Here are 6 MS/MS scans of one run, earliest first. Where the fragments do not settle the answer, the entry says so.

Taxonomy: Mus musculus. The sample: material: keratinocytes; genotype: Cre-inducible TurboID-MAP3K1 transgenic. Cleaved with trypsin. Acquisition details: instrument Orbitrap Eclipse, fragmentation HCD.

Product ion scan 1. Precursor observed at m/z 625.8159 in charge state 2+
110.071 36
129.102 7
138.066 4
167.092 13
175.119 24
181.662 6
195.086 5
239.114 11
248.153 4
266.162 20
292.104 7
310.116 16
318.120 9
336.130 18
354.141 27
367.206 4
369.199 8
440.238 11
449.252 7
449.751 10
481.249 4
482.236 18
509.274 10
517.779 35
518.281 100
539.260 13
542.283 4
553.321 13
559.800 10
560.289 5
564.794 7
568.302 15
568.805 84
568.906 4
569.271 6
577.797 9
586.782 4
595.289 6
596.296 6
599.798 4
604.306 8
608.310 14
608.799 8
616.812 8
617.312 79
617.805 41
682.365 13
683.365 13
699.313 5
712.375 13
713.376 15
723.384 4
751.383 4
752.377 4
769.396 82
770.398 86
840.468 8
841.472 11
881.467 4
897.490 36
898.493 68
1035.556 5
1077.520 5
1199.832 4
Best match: DTHKSEIAH[Carbamidomethyl]R
How sure: probable, 90%
Mods: carbamidomethylation on H9; Backbone bonds with an ion: 9 of 9; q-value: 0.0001; Source protein: Albumin (ALB, P02769); Residues the ladder does not order: none
Peak labels: {"y1": 175.119, "y2": 369.199, "y3": 440.238, "y4": 553.321, "y5": 682.365, "y6": 769.396, "y7": 897.490, "y7++": 449.252, "y8++": 517.779, "y9++": 568.302, "b3": 354.141, "b4": 482.236, "b5": 569.271, "y6-H2O": 751.383, "y6-NH3": 752.377, "b3-H2O": 336.130, "precursor-H2O++": 616.812, "TH internal": 239.114, "HK internal": 266.162, "THK internal": 367.206, "Imm-H": 110.071}

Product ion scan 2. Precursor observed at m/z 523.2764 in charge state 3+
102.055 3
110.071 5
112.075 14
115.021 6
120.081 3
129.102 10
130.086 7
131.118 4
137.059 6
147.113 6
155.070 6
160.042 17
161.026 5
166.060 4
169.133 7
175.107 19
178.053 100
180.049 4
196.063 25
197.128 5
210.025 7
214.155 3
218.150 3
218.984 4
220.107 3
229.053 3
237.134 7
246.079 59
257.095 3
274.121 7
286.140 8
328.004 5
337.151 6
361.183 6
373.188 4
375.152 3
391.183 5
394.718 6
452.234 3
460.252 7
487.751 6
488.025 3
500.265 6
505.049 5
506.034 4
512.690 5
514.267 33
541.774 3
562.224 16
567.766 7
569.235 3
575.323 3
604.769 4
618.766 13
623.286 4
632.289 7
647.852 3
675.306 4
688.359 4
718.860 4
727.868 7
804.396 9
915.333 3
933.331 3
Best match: LC[Carbamidomethyl]VLHEKTPVS[Formyl]EK
How sure: unlikely, 30%
Lower-ranked matches: anything else [likely, 70%]
Peak labels: {"y1": 147.113, "y3": 391.183, "y9++": 541.774, "y11++": 647.852, "y12++": 727.868, "b2": 274.121, "b3": 373.188, "y1-H2O": 129.102, "y1-NH3": 130.086, "y12-H2O++": 718.860, "Imm-E": 102.055, "Imm-H": 110.071}

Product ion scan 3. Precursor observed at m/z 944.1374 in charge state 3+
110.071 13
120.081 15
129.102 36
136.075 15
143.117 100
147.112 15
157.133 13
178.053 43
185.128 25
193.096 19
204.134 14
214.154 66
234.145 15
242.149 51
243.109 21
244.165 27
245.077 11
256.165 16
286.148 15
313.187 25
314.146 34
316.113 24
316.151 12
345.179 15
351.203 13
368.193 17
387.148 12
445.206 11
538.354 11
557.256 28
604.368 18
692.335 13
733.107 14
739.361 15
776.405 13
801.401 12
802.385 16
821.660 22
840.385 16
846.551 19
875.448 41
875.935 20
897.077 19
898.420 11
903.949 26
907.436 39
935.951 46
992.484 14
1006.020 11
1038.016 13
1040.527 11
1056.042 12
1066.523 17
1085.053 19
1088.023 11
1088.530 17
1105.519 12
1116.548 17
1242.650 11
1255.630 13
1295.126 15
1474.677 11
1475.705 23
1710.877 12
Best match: LAAEDVTFIGPDTH[Carbamidomethyl]AIQAM[Oxidation]GDKIESK
How sure: unlikely, 30%
Lower-ranked matches: [Carbamidomethyl]-LAAEDVTFIGPDTHAIQAM[Oxidation]GDKIESK [unlikely, 5%]; anything else [likely, 65%]
Too few site-determining ions to place the modification firmly.
Peak labels (top candidate): {"y1": 147.112, "y2": 234.145, "y5": 604.368, "y7": 776.405, "y14++": 801.401, "y16++": 907.436, "y17++": 935.951, "y18++": 992.484, "y20++": 1116.548, "b2": 185.128, "b3": 256.165, "y1-H2O": 129.102, "y3-H2O": 345.179, "y10-NH3": 1105.519, "y16-H2O++": 898.420, "y17-CH4SO++": 903.949, "a2": 157.133, "AIQ internal": 313.187, "AED internal": 316.113, "DVT internal": 316.151, "AAED internal": 387.148, "PDTH[Carbamidomethyl]AI internal": 692.335, "Imm-H": 110.071, "Imm-F": 120.081}

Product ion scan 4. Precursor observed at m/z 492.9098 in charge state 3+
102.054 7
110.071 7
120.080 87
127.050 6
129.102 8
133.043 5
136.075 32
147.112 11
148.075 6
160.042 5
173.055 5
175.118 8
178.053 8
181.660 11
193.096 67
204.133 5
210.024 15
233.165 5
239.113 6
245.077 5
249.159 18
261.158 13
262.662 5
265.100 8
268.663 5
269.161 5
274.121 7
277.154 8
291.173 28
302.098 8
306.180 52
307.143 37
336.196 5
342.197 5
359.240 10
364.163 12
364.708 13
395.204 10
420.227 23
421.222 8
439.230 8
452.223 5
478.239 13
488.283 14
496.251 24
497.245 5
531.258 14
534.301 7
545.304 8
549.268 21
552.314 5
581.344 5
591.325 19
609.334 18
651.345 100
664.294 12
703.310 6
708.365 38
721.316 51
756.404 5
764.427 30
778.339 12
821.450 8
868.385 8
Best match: [Carbamidomethyl]-SLHTLFGDELC[Carbamidomethyl]K
How sure: possible, 45%
Lower-ranked matches: SLH[Carbamidomethyl]TLFGDELC[Carbamidomethyl]K [unlikely, 30%]; anything else [unlikely, 25%]
Too few site-determining ions to place the modification firmly.
Peak labels (top candidate): {"y1": 147.112, "y2": 307.143, "y3": 420.227, "y4": 549.268, "y5": 664.294, "y6": 721.316, "y7": 868.385, "b3": 395.204, "b4": 496.251, "b5": 609.334, "b6": 756.404, "y1-H2O": 129.102, "y4-H2O": 531.258, "y6-H2O": 703.310, "b4-H2O": 478.239, "b5-H2O": 591.325, "GDE internal": 302.098, "Imm-E": 102.054, "Imm-H": 110.071, "Imm-F": 120.080, "Imm-C(cam)": 133.043}

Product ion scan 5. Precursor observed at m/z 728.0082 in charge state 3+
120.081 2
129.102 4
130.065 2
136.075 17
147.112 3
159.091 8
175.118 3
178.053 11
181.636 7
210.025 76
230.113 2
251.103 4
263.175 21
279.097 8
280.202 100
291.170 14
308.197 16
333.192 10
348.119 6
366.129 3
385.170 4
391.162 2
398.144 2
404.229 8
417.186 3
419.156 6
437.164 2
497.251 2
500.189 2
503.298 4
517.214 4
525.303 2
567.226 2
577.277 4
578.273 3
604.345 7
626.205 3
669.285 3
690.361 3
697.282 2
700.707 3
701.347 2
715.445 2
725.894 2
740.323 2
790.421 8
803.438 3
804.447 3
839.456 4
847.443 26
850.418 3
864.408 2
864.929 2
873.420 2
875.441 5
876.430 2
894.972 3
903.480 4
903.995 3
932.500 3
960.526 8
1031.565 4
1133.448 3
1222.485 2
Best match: YDSAPATDGS[Formyl]GTALGWTVAWK
How sure: possible, 40%
Lower-ranked matches: YDSAPAT[Formyl]DGSGTALGWTVAWK [unlikely, 25%]; YDSAPATDGSGT[Formyl]ALGWTVAWK [unlikely, 20%]; anything else [unlikely, 15%]
Too few site-determining ions to place the modification firmly.
Source protein: Streptavidin (P22629)
Peak labels (top candidate): {"y1": 147.112, "y2": 333.192, "y3": 404.229, "y4": 503.298, "y5": 604.345, "y6": 790.421, "y7": 847.443, "y8": 960.526, "y9": 1031.565, "y17++": 873.420, "b2": 279.097, "b3": 366.129, "b4": 437.164, "b13": 1222.485, "y1-H2O": 129.102, "b3-H2O": 348.119, "b4-H2O": 419.156, "a2": 251.103, "GTA internal": 230.113, "PATD internal": 385.170, "Imm-Y": 136.075, "Imm-W": 159.091}

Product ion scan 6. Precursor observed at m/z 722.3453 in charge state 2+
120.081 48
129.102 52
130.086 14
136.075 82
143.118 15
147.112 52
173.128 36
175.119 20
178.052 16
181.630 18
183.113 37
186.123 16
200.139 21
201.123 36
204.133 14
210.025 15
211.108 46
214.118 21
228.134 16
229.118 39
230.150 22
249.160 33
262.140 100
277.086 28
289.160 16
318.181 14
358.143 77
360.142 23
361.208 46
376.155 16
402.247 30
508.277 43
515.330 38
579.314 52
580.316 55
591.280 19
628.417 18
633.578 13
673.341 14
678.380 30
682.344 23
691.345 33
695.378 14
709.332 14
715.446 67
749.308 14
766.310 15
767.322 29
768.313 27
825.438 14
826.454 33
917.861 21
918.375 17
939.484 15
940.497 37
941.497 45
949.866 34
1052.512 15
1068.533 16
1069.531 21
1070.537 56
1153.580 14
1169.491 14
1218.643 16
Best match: [Formyl]-TVM[Oxidation]ENFVAFVDK
How sure: likely, 80%
Lower-ranked matches: T[Formyl]VM[Oxidation]ENFVAFVDK [unlikely, 5%]
Too few site-determining ions to place the modification firmly.
Source protein: Albumin (ALB, P02769)
Peak labels (top candidate): {"y1": 147.112, "y2": 262.140, "y3": 361.208, "y4": 508.277, "y5": 579.314, "y6": 678.380, "y7": 825.438, "y8": 939.484, "y9": 1068.533, "b2": 229.118, "b3": 376.155, "b6": 766.310, "y1-H2O": 129.102, "y1-NH3": 130.086, "b2-H2O": 211.108, "b3-H2O": 358.143, "a2": 201.123, "FVA internal": 318.181, "Imm-F": 120.081, "y9 iso1": 1069.531}